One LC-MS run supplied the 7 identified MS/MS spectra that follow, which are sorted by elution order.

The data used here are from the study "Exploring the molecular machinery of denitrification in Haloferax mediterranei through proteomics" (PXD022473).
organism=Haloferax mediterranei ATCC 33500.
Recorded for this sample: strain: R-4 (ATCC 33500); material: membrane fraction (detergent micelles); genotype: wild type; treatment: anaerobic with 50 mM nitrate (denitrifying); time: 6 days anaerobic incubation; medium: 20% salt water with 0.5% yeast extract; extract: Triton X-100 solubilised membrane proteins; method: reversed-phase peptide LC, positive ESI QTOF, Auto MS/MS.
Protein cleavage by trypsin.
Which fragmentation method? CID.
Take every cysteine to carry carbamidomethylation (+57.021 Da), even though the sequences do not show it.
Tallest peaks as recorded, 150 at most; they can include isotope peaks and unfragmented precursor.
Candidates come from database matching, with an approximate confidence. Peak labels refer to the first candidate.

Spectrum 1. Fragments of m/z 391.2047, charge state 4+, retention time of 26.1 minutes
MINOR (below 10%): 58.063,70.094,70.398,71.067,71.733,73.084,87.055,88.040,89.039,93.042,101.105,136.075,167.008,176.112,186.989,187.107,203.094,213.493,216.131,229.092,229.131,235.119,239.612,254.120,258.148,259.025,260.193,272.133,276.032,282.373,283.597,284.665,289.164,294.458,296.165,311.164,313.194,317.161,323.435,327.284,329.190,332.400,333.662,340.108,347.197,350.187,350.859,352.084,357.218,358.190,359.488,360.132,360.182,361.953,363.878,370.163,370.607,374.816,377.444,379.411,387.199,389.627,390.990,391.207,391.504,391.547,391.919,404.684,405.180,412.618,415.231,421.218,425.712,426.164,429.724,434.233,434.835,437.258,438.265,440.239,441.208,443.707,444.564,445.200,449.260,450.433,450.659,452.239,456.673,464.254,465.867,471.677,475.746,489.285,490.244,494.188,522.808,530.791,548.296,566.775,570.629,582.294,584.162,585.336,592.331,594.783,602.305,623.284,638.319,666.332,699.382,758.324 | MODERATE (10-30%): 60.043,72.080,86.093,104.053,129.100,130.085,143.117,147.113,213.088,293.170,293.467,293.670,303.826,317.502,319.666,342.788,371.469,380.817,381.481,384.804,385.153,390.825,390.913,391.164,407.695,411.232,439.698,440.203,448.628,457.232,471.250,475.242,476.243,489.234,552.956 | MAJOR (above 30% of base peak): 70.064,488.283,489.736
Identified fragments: 70.064 (imm P); 71.067 (imm P+i); 72.080 (imm V); 73.084 (imm V+i); 87.055 (imm N); 88.040 (imm D); 104.053 (imm M); 130.085 (y1-NH3); 147.113 (y1); 216.131 (y4^2); 229.092 (int GGN); 260.193 (y2); 293.170 (y6^2); 293.467 (b8^3); 293.670 (y6^2+i); 333.662 (b6^2); 357.218 (y3-NH3); 439.698 (b8^2); 440.203 (b8^2+i); 440.239 (y9-NH3^2); 471.250 (y5-NH3); 488.283 (y5); 489.234 (b9^2); 489.285 (y5+i); 585.336 (y6); 594.783 (b12^2)
Plausible peptides: {"AGRPM[+15.9949]HPDVPGGNLK": 0.98}
Formula: C66H108N22O20S | Monoisotopic mass: 1560.7831 Da | Bond coverage: 8 of 14 | From protein: Small ribosomal subunit protein eS6 (rps6E, I3R5R7)

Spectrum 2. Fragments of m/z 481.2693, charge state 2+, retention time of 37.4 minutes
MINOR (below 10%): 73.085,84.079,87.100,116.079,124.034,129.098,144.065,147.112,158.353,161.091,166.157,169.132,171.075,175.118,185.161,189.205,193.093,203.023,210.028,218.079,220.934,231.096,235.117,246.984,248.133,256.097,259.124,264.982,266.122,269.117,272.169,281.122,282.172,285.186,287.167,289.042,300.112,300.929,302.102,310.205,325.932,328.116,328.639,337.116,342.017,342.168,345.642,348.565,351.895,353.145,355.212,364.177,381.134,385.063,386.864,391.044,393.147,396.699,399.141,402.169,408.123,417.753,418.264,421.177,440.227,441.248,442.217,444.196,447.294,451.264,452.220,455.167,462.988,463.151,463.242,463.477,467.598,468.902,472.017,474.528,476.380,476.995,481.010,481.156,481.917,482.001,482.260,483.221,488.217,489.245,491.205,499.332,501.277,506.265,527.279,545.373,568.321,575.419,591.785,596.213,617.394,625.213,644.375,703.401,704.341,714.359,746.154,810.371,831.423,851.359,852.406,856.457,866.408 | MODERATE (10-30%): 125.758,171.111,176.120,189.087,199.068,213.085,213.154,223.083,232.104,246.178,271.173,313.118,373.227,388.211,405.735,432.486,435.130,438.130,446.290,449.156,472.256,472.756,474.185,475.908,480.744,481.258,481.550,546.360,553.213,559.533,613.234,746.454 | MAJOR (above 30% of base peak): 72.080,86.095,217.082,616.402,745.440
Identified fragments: 72.080 (imm V); 86.095 (imm L/I); 87.100 (imm L/I+i); 147.112 (y1); 189.087 (a2); 199.068 (b2-H2O); 217.082 (b2); 246.178 (y2); 328.116 (b3-H2O); 373.227 (y7^2); 446.290 (y4); 472.256 (parent-H2O^2); 472.756 (parent-H2O^2+i); 545.373 (y5); 616.402 (y6); 745.440 (y7)
Plausible peptides: {"DTEAVSLVK": 0.90}
Formula: C41H72N10O16 | Monoisotopic mass: 960.5128 Da | Bond coverage: 6 of 8 | From protein: ArsR family transcriptional regulator (trmB, I3R819)

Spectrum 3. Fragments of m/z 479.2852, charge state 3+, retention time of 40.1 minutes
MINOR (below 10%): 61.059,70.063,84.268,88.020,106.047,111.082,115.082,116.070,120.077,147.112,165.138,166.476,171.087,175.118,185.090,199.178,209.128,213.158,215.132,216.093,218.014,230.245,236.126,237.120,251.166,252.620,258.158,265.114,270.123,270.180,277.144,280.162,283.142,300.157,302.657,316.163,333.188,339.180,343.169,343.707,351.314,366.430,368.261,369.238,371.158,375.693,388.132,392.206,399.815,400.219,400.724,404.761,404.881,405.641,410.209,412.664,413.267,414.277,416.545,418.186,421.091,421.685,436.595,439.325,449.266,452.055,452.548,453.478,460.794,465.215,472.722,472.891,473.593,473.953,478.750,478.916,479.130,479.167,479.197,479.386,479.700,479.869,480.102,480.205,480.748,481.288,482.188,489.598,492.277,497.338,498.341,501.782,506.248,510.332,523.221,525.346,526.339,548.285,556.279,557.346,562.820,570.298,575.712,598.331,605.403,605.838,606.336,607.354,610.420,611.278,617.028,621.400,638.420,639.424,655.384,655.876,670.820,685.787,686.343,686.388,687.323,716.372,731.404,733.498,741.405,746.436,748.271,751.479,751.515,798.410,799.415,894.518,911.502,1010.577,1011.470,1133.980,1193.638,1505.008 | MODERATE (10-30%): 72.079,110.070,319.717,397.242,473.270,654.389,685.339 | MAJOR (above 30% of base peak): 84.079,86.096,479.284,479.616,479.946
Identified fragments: 70.063 (imm P); 72.079 (imm V); 84.079 (imm K-NH3); 86.096 (imm L/I); 110.070 (imm H); 175.118 (y1); 209.128 (b2-NH3); 277.144 (y5-H2O^2); 316.163 (y3-NH3); 319.717 (b6^2); 333.188 (y3); 343.169 (y7^2); 397.242 (int PSIV); 404.761 (b8^2); 439.325 (int IVLI); 473.270 (parent-H2O^3); 479.284 (parent^3); 479.616 (parent^3+i); 479.946 (parent^3+2i); 525.346 (b5); 605.838 (y12^2); 606.336 (y12^2+i); 611.278 (y6-NH3); 621.400 (b6-NH3); 638.420 (b6); 639.424 (b6+i); 685.339 (y7); 686.343 (y7+i); 733.498 (b7-H2O); 751.515 (b7); 798.410 (y8); 799.415 (y8+i); 911.502 (y9); 1010.577 (y10); 1193.638 (y12-NH3)
Plausible peptides: {"KPSIVLIGGTHTGR": 0.98}
Formula: C63H110N20O18 | Monoisotopic mass: 1434.8307 Da | Bond coverage: 8 of 13 | From protein: Electron transfer flavoprotein alpha subunit (fixB, I3R5W2)

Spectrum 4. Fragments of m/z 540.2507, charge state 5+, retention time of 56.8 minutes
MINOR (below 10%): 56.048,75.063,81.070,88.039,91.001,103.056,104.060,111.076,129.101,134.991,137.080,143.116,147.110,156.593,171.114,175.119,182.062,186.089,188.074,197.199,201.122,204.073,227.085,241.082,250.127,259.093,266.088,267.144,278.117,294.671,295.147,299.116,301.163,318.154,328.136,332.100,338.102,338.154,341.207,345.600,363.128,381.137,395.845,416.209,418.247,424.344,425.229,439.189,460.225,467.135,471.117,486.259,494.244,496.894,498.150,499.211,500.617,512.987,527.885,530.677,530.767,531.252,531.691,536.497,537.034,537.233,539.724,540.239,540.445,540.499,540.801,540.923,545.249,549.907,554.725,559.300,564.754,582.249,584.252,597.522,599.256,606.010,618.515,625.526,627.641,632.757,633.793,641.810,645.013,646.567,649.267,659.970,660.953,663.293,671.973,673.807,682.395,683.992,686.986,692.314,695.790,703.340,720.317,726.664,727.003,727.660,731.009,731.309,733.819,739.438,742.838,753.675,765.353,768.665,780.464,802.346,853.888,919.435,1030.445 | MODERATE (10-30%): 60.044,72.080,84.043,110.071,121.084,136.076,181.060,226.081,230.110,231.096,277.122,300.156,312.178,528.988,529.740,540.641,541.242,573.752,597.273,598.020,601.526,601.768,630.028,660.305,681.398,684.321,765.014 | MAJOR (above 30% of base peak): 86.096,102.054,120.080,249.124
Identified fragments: 60.044 (imm S); 72.080 (imm V); 84.043 (imm E-H2O); 86.096 (imm L/I); 88.039 (imm D); 102.054 (imm E); 103.056 (imm E+i); 110.071 (imm H); 111.076 (imm H+i); 120.080 (imm F); 121.084 (imm F+i); 136.076 (imm Y); 156.593 (y2^2); 175.119 (y1); 249.124 (a2); 250.127 (a2+i); 277.122 (b2); 294.671 (y4^2); 295.147 (y2-NH3); 300.156 (int EAV); 312.178 (y2); 395.845 (y9^3); 460.225 (y7^2); 540.239 (parent^5); 540.445 (parent^5+i); 540.641 (parent^5+2i); 584.252 (y9-H2O^2); 649.267 (y10-NH3^2); 659.970 (y16^3); 692.314 (b12^2); 703.340 (y5); 726.664 (y18^3); 727.003 (y18^3+i); 742.838 (y12^2); 919.435 (y7); 1030.445 (y8-H2O)
Plausible peptides: {"FEENEANLHEAVEHESEDLYHR": 0.90}
Formula: C115H165N33O43 | Monoisotopic mass: 2696.1739 Da | Bond coverage: 11 of 21 | From protein: Cytochrome Fbr (hcpG, I3R3Y9)

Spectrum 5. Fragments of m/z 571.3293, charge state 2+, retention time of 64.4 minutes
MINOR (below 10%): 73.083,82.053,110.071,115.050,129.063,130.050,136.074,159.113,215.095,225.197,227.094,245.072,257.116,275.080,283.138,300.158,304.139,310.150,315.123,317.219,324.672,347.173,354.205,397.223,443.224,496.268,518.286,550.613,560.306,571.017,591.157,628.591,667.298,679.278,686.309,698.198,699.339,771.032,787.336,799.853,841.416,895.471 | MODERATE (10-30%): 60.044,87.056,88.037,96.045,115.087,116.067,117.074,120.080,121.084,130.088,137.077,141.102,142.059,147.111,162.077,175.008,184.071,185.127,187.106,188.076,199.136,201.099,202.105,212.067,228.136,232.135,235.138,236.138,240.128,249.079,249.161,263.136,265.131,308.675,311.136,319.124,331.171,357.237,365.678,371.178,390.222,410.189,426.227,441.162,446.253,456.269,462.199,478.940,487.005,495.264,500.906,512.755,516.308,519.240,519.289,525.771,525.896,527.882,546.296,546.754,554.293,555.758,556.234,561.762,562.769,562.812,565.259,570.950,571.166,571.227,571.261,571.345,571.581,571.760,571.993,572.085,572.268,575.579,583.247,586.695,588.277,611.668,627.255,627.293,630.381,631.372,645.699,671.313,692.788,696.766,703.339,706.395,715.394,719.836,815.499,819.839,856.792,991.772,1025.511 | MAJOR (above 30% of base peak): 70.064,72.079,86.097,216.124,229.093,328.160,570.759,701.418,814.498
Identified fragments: 72.079 (imm V); 73.083 (imm V+i); 86.097 (imm L/I); 87.056 (a1); 130.088 (y1-NH3); 147.111 (y1); 201.099 (a2); 212.067 (b2-NH3); 229.093 (b2); 310.150 (b3-H2O); 311.136 (b3-NH3); 317.219 (y3); 328.160 (b3); 446.253 (y4); 562.812 (parent-NH3^2); 630.381 (y6); 701.418 (y7); 814.498 (y8); 815.499 (y8+i)
Plausible peptides: {"NNVLALAEVAK": 0.90}
Formula: C50H88N14O16 | Monoisotopic mass: 1140.6503 Da | Bond coverage: 7 of 10

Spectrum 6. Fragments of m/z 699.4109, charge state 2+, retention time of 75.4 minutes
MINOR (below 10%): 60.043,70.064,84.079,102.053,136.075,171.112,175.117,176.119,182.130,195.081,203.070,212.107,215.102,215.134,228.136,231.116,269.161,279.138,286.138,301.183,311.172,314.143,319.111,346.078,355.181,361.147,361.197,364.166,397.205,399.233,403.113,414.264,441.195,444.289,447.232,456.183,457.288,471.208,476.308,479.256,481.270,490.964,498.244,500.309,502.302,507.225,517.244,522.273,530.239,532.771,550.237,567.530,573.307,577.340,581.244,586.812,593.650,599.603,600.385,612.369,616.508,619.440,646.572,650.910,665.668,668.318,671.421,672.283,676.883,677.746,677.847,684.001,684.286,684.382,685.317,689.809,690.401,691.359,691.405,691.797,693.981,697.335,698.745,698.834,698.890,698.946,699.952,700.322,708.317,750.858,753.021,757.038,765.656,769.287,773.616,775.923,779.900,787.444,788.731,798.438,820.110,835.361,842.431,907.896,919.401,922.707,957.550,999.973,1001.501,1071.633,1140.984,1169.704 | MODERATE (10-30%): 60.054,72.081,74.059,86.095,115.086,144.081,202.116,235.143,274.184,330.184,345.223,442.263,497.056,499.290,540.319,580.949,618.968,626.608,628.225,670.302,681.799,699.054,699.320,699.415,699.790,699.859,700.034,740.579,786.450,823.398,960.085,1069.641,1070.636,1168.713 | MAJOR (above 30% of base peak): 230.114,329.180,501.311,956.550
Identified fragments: 72.081 (imm V); 74.059 (a1); 86.095 (imm L/I); 171.112 (int LG); 175.117 (y1); 202.116 (a2); 212.107 (b2-H2O); 230.114 (b2); 231.116 (b2+i); 274.184 (y2); 286.138 (int GLD); 301.183 (a3); 311.172 (b3-H2O); 329.180 (b3); 330.184 (b3+i); 345.223 (y3); 442.263 (b4); 444.289 (y4); 481.270 (b5-H2O); 499.290 (b5); 501.311 (y5); 600.385 (y6); 612.369 (b6); 671.421 (y7); 690.401 (parent-H2O^2); 786.450 (y8); 798.438 (b8); 956.550 (y10); 957.550 (y10+i); 1069.641 (y11); 1070.636 (y11+i); 1071.633 (y11+2i); 1168.713 (y12)
Plausible peptides: {"TQVLGLDAVGVAVR": 0.99}
Formula: C61H108N18O19 | Monoisotopic mass: 1396.8038 Da | Bond coverage: 12 of 13 | From protein: HVO-0234-like beta-propeller domain-containing protein (HFX_0238, I3R169)

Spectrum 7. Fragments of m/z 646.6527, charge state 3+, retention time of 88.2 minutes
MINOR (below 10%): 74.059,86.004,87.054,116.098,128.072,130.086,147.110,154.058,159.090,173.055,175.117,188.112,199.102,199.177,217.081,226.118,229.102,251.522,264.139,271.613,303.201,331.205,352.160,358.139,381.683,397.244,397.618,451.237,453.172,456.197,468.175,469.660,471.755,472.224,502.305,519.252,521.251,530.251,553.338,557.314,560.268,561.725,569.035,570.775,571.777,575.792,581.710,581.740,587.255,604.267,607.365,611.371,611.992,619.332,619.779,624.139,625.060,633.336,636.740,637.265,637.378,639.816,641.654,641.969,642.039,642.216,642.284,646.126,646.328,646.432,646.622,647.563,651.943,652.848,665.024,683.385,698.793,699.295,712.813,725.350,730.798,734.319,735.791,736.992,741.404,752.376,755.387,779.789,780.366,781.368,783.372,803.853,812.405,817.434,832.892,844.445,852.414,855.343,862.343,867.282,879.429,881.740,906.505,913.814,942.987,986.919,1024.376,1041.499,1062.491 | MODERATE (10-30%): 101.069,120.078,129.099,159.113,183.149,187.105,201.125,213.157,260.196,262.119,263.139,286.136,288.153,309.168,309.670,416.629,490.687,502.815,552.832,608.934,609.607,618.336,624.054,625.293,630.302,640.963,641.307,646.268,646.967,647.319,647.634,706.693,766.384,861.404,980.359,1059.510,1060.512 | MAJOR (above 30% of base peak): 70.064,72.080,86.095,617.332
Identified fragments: 70.064 (imm P); 72.080 (imm V); 74.059 (y1^2); 86.095 (imm L/I); 87.054 (imm N); 120.078 (imm F); 130.086 (y1-NH3); 147.110 (y1); 159.090 (imm W); 201.125 (b2); 262.119 (int GGF); 286.136 (int VAD); 519.252 (b6); 521.251 (y9-H2O^2); 530.251 (y9^2); 570.775 (y10-H2O^2); 640.963 (parent-NH3^3); 780.366 (b8); 812.405 (y14^2); 861.404 (y7); 879.429 (b9); 1041.499 (y9-H2O); 1059.510 (y9); 1060.512 (y9+i)
Plausible peptides: {"LSGGGFFNVPTNEVADWK": 0.90}
Formula: C89H128N22O27 | Monoisotopic mass: 1936.9319 Da | Bond coverage: 7 of 17